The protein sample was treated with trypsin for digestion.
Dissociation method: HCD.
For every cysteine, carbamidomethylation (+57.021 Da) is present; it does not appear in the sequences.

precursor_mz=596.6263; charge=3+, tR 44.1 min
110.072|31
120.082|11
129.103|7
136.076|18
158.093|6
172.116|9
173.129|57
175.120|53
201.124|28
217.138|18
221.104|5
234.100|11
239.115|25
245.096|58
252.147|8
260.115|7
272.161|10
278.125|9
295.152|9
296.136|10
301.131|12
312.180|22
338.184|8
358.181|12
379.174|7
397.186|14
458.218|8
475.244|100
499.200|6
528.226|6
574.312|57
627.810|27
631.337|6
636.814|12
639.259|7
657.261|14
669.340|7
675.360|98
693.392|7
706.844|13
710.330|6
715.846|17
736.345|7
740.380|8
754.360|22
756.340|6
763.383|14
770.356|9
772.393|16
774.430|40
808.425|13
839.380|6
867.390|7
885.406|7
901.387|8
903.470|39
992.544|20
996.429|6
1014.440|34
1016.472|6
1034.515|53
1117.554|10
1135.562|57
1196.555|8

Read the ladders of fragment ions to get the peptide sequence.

The precursor m/z of 596.6263 at charge 3+ translates to a neutral mass of 1786.857 Da.

y fragments, read from the C-terminus, starting with one water and one proton (19.018):
y1 175.120: +156.102 = R
y2 312.180: +137.060 = H
y3 475.244: +163.064 = Y
y4 574.312: +99.068 = V
y5 675.360: +101.048 = T
y6 774.430: +99.070 = V
y7 903.470: +129.040 = E
y8 1034.515: +131.045 = M
y9 1135.562: +101.047 = T
Subtract the last y ion from the whole peptide (MH+): 652.30 = a gap that this step does not resolve

b series, read from the N-terminus, starting from a proton (1.007):
b2 245.096: +244.089 = a gap that fits D + E, or M(+15.99) + P (order open)
b3 358.181: +113.085 = L/I
b ion 754.360: +396.179 = a gap that this step does not resolve
b ion 885.406: +131.046 = M
b ion 1014.440: +129.034 = E

Given the precursor mass, the b ion at 358.181 and the y ion at 1135.562 break bonds that are 295.13 apart: a gap that this step does not resolve

These singly charged ions give only part of the sequence: [gap 244.089]L[gap 295.13]TMEVTVYHR. L = Leu or Ile.

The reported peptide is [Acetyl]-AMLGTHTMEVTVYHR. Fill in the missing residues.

Gap 244.089 -> [Acetyl]-AM (244.088)
Gap 295.13 -> GTH (295.128)
Peptide mass: 1786.849 Da (calculated).

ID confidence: very strong, 99%
Ions assigned:
110.072,imm H
136.076,imm Y
158.093,y1-NH3
173.129,VT-CO internal
175.120,y1
201.124,VT internal
221.104,TH-H2O internal
239.115,TH internal
245.096,b2
272.161,LGT internal
278.125,GTH-H2O internal
295.152,y2-NH3
296.136,GTH internal
301.131,YH internal
312.180,y2
338.184,y5++
358.181,b3
397.186,GTHT internal
458.218,y3-NH3
475.244,y3
499.200,HTME internal
574.312,y4
627.810,y10-H2O++
636.814,y10++
675.360,y5
706.844,y12-H2O++
715.846,y12++
736.345,b7-H2O
754.360,b7
763.383,y13-H2O++
772.393,y13++
774.430,y6
867.390,b8-H2O
885.406,b8
903.470,y7
996.429,b9-H2O
1014.440,b9
1034.515,y8
1117.554,y9-H2O
1135.562,y9
1196.555,b11-H2O